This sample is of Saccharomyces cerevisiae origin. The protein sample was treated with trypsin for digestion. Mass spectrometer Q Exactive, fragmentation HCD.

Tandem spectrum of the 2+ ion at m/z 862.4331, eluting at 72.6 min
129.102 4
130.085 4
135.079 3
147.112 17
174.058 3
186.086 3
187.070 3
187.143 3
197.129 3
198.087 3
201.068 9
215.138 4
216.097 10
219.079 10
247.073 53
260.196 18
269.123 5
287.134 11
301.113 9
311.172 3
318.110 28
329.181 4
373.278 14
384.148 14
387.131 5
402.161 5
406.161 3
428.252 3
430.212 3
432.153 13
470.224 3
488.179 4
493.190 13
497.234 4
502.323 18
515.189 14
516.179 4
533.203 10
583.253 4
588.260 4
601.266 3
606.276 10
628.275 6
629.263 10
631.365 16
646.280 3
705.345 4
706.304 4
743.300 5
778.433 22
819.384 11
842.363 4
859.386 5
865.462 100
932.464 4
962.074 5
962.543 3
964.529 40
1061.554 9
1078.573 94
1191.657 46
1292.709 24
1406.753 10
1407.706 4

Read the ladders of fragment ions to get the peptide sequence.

For precursor m/z 862.4331 and charge 2+: neutral mass 1722.852 Da.

Take water plus a proton (19.018) as the start and read the y series from the C-terminus:
y1 147.112: +128.094 = K
y2 260.196: +113.084 = L/I
y3 373.278: +113.082 = L/I
y4 502.323: +129.045 = E
y5 631.365: +129.042 = E
y6 778.433: +147.068 = F
y7 865.462: +87.029 = S
y8 964.529: +99.067 = V
y9 1078.573: +114.044 = N
y10 1191.657: +113.084 = L/I
y11 1292.709: +101.052 = T
y12 1406.753: +114.044 = N
Last y ion to whole peptide (MH+): 317.11 = a gap (could be M + W, in either order)

b ladder, starting at 1.007 for a proton, read from the N-terminus:
b2 247.073: +246.066 = a gap (could be D + M, in either order)
b3 318.110: +71.037 = A
b4 432.153: +114.043 = N
b5 533.203: +101.050 = T
b6 646.280: +113.077 = L/I
b8 859.386: +213.106 = a gap (could be G + R, or N + V, in either order)

Reading, N- to C-terminus: (246.066 Da)ANTLNVSFEELLK (unresolved stretches are given as masses). L is written for L/I.

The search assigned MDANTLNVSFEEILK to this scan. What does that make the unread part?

246.066 Da is MD, whose residues add up to 246.067.
Its calculated mass is 1722.850 Da, and the precursor gives 1722.852.

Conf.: confident, 99%
Identified fragments:
147.112  y1
260.196  y2
373.278  y3
502.323  y4
631.365  y5
778.433  y6
865.462  y7
964.529  y8
1078.573  y9
1191.657  y10
1292.709  y11
1406.753  y12
247.073  b2
318.110  b3
432.153  b4
533.203  b5
646.280  b6
859.386  b8
129.102  y1-H2O
130.085  y1-NH3
1061.554  y9-NH3
515.189  b5-H2O
516.179  b5-NH3
628.275  b6-H2O
629.263  b6-NH3
743.300  b7-NH3
842.363  b8-NH3
219.079  a2
186.086  int. AN
187.070  int. DA
187.143  int. TL-CO
197.129  int. TL-H2O
198.087  int. NT-H2O
215.138  int. TL
216.097  int. NT
269.123  int. ANT-H2O
287.134  int. ANT
301.113  int. DAN
311.172  int. NTL-H2O
329.181  int. NTL
402.161  int. DANT
406.161  int. FEE
428.252  int. TLNV
493.190  int. SFEE